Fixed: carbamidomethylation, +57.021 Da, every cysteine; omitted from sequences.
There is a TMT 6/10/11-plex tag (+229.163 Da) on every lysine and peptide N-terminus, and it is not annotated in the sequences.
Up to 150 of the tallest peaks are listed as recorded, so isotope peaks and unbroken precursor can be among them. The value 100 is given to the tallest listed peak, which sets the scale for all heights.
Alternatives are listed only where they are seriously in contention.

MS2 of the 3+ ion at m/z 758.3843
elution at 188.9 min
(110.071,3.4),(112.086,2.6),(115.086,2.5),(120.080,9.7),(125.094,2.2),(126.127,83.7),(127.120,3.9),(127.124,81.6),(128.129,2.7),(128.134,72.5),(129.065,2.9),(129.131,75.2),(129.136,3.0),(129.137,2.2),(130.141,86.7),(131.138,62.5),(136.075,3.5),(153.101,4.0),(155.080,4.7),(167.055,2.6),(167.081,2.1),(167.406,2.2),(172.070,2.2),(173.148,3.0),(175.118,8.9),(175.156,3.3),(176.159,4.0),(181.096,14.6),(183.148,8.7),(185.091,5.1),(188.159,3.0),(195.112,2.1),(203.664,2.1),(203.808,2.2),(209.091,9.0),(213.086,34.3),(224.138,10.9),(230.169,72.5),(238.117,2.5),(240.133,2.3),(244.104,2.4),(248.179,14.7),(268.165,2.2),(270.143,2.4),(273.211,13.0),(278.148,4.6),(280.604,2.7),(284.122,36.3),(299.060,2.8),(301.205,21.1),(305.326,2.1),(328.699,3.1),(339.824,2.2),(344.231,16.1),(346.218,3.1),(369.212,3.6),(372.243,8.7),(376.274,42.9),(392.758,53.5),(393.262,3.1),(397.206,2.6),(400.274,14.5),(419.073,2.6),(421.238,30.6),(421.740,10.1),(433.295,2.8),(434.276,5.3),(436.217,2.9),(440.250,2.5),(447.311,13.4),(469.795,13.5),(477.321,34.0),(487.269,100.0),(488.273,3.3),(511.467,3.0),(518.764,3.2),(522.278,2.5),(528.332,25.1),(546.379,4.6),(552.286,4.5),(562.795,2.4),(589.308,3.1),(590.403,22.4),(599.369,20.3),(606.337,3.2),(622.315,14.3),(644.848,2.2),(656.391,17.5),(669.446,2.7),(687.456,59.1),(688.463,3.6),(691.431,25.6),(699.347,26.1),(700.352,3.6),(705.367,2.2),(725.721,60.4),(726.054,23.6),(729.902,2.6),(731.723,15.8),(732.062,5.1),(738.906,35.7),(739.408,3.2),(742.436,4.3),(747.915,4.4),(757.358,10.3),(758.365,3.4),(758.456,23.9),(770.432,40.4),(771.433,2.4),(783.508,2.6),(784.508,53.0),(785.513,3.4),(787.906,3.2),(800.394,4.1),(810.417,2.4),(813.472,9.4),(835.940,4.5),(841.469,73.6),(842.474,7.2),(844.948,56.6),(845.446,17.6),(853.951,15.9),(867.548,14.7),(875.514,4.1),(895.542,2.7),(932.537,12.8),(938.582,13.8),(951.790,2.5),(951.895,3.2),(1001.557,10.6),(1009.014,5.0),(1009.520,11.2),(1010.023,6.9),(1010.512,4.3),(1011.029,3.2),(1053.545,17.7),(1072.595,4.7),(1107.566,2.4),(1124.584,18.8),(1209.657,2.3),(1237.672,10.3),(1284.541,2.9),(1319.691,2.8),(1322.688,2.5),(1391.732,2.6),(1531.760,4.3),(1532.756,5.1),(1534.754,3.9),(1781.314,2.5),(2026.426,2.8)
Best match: AADPDTFRAS[Phospho]GPSPFAK, probability 99%
Mods: phosphorylation on S10; Molecular formula: C93[13C]8H156N23[15N]2O32P; Calculated monoisotopic mass: 2272.1295 Da; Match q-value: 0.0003; Observed mass: 2272.131 Da; Stretches of unproven order: P4-D5, F7-R8, A9-S10, P12-S13, P14-F15
Ions assigned: 376.274 [y1]; 447.311 [y2]; 691.431 [y4]; 346.218 [y4(2+)]; 875.514 [y6]; 932.537 [y7]; 301.205 [b1]; 372.243 [b2]; 487.269 [b3]; 699.347 [b5]; 800.394 [b6]; 552.286 [b8(2+)]; 1001.557 [y8-H3PO4]; 1072.595 [y9-H3PO4]; 738.906 [y12-H3PO4(2+)]; 844.948 [y14-H3PO4(2+)]; 622.315 [b10-H3PO4(2+)]; 273.211 [a1]; 725.721 [precursor-H3PO4(3+)]; 284.122 [internal ADP]; 112.086 [imm(R-NH3)]; 120.080 [imm(F)]; 230.169 [cleaved tag]; 126.127 [reporter ion]; 127.120 [reporter ion]; 127.124 [reporter ion]; 128.129 [reporter ion]; 128.134 [reporter ion]; 129.131 [reporter ion]; 129.136 [reporter ion]; 129.137 [reporter ion]; 130.141 [reporter ion]; 131.138 [reporter ion]; 488.273 [b3 M+1]; 700.352 [b5 M+1]; 726.054 [precursor-H3PO4(3+) M+1]; 739.408 [y12-H3PO4(2+) M+1]; 845.446 [y14-H3PO4(2+) M+1]

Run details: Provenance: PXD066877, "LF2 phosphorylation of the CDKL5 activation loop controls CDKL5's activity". The sample comes from Chlamydomonas reinhardtii. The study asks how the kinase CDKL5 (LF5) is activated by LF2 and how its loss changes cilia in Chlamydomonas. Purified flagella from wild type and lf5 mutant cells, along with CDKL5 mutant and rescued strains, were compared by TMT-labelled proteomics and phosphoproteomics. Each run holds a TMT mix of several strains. Flagella proteins separated by SDS-PAGE, in-gel trypsin digestion, TMT 6-plex labelling, high-pH reversed-phase fractionation (8 fractions) or Fe-NTA phosphopeptide enrichment; nanoLC C18 on Q Exactive Plus or Orbitrap Fusion. Recorded for this sample: method: TMT 6-plex, Q Exactive Plus. Enzyme: trypsin. Method used for fragmentation: HCD.